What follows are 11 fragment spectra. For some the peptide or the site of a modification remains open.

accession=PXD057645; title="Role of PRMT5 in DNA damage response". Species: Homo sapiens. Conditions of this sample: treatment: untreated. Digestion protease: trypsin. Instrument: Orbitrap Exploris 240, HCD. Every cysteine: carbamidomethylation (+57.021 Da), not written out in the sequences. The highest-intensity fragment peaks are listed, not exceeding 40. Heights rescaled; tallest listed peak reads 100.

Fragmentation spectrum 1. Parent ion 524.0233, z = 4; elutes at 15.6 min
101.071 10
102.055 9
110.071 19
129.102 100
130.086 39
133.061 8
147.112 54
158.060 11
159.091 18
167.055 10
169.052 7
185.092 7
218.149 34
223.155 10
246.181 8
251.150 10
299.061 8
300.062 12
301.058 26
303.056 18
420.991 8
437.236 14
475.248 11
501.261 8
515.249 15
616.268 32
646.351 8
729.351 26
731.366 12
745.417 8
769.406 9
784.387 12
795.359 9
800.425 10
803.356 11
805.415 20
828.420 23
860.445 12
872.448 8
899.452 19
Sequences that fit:
1. [Gln->pyro-Glu]-QTQSKIDVHRKENAGAAEK: 60%
Observed mass: 2092.064 Da
Peaks accounted for: 101.071 -> imm(Q) | 102.055 -> imm(E) | 110.071 -> imm(H) | 129.102 -> y1-H2O | 130.086 -> y1-NH3 | 147.112 -> y1 | 185.092 -> a2 | 437.236 -> y12+++ | 475.248 -> y5 | 646.351 -> y12-H2O++ | 769.406 -> y14++ | 784.387 -> b7 | 899.452 -> y9-H2O

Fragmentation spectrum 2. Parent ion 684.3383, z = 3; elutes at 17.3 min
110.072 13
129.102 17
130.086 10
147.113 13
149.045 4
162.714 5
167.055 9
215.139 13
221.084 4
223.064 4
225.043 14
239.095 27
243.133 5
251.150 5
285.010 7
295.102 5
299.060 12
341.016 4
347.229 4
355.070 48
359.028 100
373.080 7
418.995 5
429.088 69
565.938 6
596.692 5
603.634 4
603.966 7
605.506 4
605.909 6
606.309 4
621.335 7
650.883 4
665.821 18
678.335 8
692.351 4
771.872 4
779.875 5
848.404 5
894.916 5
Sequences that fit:
1. EILHNTEKEQHTEDTVK: 90%
Mods: none
Error: -1.8 ppm
Observed mass: 2049.993 Da
Residues the ladder does not order: E1-I2, N5-H11, T12-D14, T15-V16
Peaks accounted for: 110.072 -> imm(H) | 129.102 -> y1-H2O | 130.086 -> y1-NH3 | 147.113 -> y1 | 215.139 -> a2 | 243.133 -> b2 | 347.229 -> y3 | 565.938 -> y14+++ | 603.634 -> y15+++ | 603.966 -> y15+++ iso1 | 678.335 -> parent-H2O+++ | 692.351 -> y6 | 779.875 -> y13++ | 848.404 -> y14++ | 894.916 -> b15-NH3++

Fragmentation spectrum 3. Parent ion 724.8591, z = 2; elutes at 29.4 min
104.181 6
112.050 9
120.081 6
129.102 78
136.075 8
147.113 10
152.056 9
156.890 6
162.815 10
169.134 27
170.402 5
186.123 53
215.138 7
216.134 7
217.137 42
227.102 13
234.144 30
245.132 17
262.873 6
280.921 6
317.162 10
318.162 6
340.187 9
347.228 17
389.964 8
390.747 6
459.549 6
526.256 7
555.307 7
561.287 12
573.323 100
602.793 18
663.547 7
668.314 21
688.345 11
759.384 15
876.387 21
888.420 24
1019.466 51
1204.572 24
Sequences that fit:
1. IMGKMEADPELSK: 99%
Mods: none
Error: -1.0 ppm
Observed mass: 1447.704 Da
Residues the ladder does not order: G3-K4, P9-E10
Peaks accounted for: 129.102 -> y1-H2O | 147.113 -> y1 | 186.123 -> internal GK | 216.134 -> y2-H2O | 217.137 -> a2 | 227.102 -> internal PE | 234.144 -> y2 | 245.132 -> b2 | 317.162 -> internal MGK | 340.187 -> internal PEL | 347.228 -> y3 | 555.307 -> y5-H2O | 561.287 -> b5 | 573.323 -> y5 | 602.793 -> y11++ | 668.314 -> y12++ | 688.345 -> y6 | 759.384 -> y7 | 876.387 -> b8 | 888.420 -> y8 | 1019.466 -> y9 | 1204.572 -> y11

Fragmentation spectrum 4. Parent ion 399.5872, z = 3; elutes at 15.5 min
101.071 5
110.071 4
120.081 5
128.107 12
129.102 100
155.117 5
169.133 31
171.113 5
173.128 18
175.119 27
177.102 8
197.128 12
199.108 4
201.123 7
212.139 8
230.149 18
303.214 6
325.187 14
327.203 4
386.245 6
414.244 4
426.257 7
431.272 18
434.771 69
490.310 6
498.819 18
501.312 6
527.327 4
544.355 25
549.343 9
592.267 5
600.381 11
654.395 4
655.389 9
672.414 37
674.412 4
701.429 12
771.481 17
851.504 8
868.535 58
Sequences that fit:
1. VTKPVQIQKR: 99%
Mods: none
Error: -0.3 ppm
Observed mass: 1195.740 Da
Residues the ladder does not order: none
Peaks accounted for: 101.071 -> imm(Q) | 169.133 -> internal PV-CO | 173.128 -> a2 | 175.119 -> y1 | 197.128 -> internal PV | 201.123 -> b2 | 212.139 -> internal TK-H2O | 230.149 -> internal TK | 303.214 -> y2 | 325.187 -> internal PVQ | 327.203 -> b6++ | 386.245 -> y6++ | 414.244 -> y3-NH3 | 426.257 -> y7-NH3++ | 431.272 -> y3 | 434.771 -> y7++ | 490.310 -> y8-NH3++ | 498.819 -> y8++ | 527.327 -> y4-NH3 | 544.355 -> y4 | 549.343 -> y9++ | 655.389 -> y5-NH3 | 672.414 -> y5 | 771.481 -> y6 | 851.504 -> y7-NH3 | 868.535 -> y7

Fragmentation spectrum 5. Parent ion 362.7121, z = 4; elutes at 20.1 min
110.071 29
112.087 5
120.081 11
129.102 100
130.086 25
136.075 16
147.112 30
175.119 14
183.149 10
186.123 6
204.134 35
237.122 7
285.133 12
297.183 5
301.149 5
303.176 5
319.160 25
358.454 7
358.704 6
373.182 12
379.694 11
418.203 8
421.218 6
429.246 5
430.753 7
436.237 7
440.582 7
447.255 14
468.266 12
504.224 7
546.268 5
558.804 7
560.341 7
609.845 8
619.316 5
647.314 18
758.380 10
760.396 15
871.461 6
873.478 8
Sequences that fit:
1. KTYRPELIKDGK: 99%
Mods: none
Error: -0.1 ppm
Observed mass: 1446.819 Da
Residues the ladder does not order: Y3-L7
Peaks accounted for: 112.087 -> imm(R-NH3) | 129.102 -> y1-H2O | 130.086 -> y1-NH3 | 136.075 -> imm(Y) | 147.112 -> y1 | 186.123 -> y2-H2O | 204.134 -> y2 | 301.149 -> y3-H2O | 319.160 -> y3 | 358.454 -> parent-NH3++++ | 358.704 -> parent-NH3++++ iso1 | 379.694 -> b6-NH3++ | 421.218 -> internal TYR | 429.246 -> y4-H2O | 436.237 -> b7-NH3++ | 440.582 -> y11+++ | 447.255 -> y4 | 546.268 -> internal YRPE | 560.341 -> y5 | 609.845 -> y10++ | 758.380 -> b6-NH3 | 871.461 -> b7-NH3

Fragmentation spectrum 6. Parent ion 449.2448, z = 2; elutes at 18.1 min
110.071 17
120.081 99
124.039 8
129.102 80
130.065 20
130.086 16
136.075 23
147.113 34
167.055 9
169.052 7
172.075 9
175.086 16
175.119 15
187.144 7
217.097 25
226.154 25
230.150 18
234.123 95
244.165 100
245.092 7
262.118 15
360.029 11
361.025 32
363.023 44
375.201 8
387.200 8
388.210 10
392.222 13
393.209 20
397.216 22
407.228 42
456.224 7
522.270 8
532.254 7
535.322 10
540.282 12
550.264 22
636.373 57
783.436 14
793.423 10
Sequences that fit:
1. NFTKYPK: 99%
Mods: none
Error: -0.6 ppm
Observed mass: 896.475 Da
Residues the ladder does not order: none
Peaks accounted for: 120.081 -> imm(F) | 129.102 -> y1-H2O | 130.086 -> y1-NH3 | 136.075 -> imm(Y) | 147.113 -> y1 | 226.154 -> y2-H2O | 230.150 -> internal TK | 234.123 -> a2 | 244.165 -> y2 | 245.092 -> b2-NH3 | 262.118 -> b2 | 375.201 -> internal TKY-H2O | 392.222 -> y6++ | 393.209 -> internal TKY | 407.228 -> y3 | 535.322 -> y4 | 540.282 -> internal FTKY | 636.373 -> y5 | 783.436 -> y6

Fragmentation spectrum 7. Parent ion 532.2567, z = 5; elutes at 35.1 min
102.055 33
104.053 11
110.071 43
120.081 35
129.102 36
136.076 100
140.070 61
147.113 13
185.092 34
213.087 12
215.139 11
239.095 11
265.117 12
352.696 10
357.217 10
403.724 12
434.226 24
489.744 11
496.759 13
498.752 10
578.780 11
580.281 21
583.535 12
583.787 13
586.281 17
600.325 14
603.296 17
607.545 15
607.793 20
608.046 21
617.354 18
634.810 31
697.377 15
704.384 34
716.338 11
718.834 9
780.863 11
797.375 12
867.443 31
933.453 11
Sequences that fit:
1. ETPPRFAQHGTFEYEYSQRWK: 90%
Mods: none
Error: +0.5 ppm
Observed mass: 2656.247 Da
Residues the ladder does not order: E1-H9, G10-E13, Q18-W20
Peaks accounted for: 102.055 -> a1 | 110.071 -> imm(H) | 120.081 -> imm(F) | 129.102 -> y1-H2O | 136.076 -> imm(Y) | 147.113 -> y1 | 213.087 -> b2-H2O | 352.696 -> y5++ | 434.226 -> y6++ | 489.744 -> y7-H2O++ | 498.752 -> y7++ | 580.281 -> y8++ | 600.325 -> y4-NH3 | 603.296 -> b11-NH3++ | 617.354 -> y4 | 697.377 -> internal PPRFAQ | 704.384 -> y5 | 797.375 -> y12++ | 867.443 -> y6

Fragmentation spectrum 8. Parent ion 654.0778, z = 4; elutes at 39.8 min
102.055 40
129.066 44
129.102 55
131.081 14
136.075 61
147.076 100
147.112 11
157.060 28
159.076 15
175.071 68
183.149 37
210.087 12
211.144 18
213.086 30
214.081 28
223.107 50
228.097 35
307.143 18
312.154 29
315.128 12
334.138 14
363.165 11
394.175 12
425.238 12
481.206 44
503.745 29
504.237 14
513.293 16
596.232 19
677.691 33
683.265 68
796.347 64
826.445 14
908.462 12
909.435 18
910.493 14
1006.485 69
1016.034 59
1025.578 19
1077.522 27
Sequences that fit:
1. SSGTSYPDVLKCLKAPILSDSSCK: 99%
Mods: only the fixed ones
Error: -0.2 ppm
Observed mass: 2612.282 Da
Residues the ladder does not order: G3-Y6, P7-K14
Peaks accounted for: 129.102 -> y1-H2O | 131.081 -> internal GT-CO | 136.075 -> imm(Y) | 147.076 -> a2 | 147.112 -> y1 | 157.060 -> b2-H2O | 159.076 -> internal GT | 175.071 -> b2 | 183.149 -> internal PI-CO | 211.144 -> internal PI | 213.086 -> internal PD | 214.081 -> b3-H2O | 307.143 -> y2 | 312.154 -> internal PDV | 315.128 -> b4-H2O | 394.175 -> y3 | 425.238 -> internal PDVL | 481.206 -> y4 | 503.745 -> y9++ | 596.232 -> y5 | 677.691 -> y18+++ | 683.265 -> y6 | 796.347 -> y7 | 909.435 -> y8 | 1006.485 -> y9 | 1016.034 -> y18++ | 1077.522 -> y10

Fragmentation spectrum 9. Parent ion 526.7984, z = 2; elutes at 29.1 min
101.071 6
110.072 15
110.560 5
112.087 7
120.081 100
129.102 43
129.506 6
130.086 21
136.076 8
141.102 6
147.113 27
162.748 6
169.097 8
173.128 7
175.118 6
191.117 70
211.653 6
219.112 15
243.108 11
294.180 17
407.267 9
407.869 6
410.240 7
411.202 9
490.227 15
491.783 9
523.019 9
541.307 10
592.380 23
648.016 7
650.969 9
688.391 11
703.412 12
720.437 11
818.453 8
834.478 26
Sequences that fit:
1. AFNQGKIFK: 99%
Mods: none
Error: +0.7 ppm
Observed mass: 1051.582 Da
Residues the ladder does not order: A1-F2, G5-K6
Peaks accounted for: 101.071 -> imm(Q) | 120.081 -> imm(F) | 129.102 -> y1-H2O | 130.086 -> y1-NH3 | 147.113 -> y1 | 191.117 -> a2 | 219.112 -> b2 | 243.108 -> internal NQ | 294.180 -> y2 | 407.267 -> y3 | 592.380 -> y5 | 703.412 -> y6-NH3 | 720.437 -> y6 | 834.478 -> y7

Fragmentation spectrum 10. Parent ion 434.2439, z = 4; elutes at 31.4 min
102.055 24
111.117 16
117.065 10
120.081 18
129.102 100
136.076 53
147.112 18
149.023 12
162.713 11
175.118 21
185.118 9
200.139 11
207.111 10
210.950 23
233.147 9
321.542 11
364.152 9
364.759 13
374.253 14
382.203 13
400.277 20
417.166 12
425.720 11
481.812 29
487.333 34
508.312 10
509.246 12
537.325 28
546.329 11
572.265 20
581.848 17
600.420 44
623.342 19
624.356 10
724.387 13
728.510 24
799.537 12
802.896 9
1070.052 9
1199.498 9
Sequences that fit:
1. NKEEAAEYAKLLAKR: 98%
Mods: none
Error: -0.4 ppm
Observed mass: 1732.946 Da
Residues the ladder does not order: N1-A5, A13-K14
Peaks accounted for: 102.055 -> imm(E) | 136.076 -> imm(Y) | 175.118 -> y1 | 200.139 -> internal AK | 321.542 -> y8+++ | 364.759 -> y6++ | 374.253 -> y3 | 400.277 -> y7++ | 481.812 -> y8++ | 487.333 -> y4 | 537.325 -> y9-H2O++ | 546.329 -> y9++ | 572.265 -> b5 | 581.848 -> y10++ | 600.420 -> y5 | 728.510 -> y6

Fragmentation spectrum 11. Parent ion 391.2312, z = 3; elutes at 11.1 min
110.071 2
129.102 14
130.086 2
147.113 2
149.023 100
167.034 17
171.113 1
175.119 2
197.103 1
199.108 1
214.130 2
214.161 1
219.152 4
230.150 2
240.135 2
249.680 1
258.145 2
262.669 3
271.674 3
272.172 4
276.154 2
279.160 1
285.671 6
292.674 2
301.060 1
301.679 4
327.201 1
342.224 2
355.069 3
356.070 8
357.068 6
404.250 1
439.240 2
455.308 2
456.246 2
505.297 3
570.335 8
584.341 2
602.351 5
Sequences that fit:
1. GRKLDPTKEK: 99%
Mods: none
Error: -0.3 ppm
Observed mass: 1170.672 Da
Residues the ladder does not order: G1-R2
Peaks accounted for: 129.102 -> y1-H2O | 130.086 -> y1-NH3 | 147.113 -> y1 | 197.103 -> b2-NH3 | 214.130 -> b2 | 219.152 -> b4-H2O++ | 258.145 -> y2-H2O | 276.154 -> y2 | 285.671 -> b5++ | 292.674 -> y5-H2O++ | 301.679 -> y5++ | 327.201 -> internal PTK | 342.224 -> b3 | 404.250 -> y3 | 455.308 -> b4 | 456.246 -> internal PTKE | 505.297 -> y4 | 570.335 -> b5 | 584.341 -> y5-H2O | 602.351 -> y5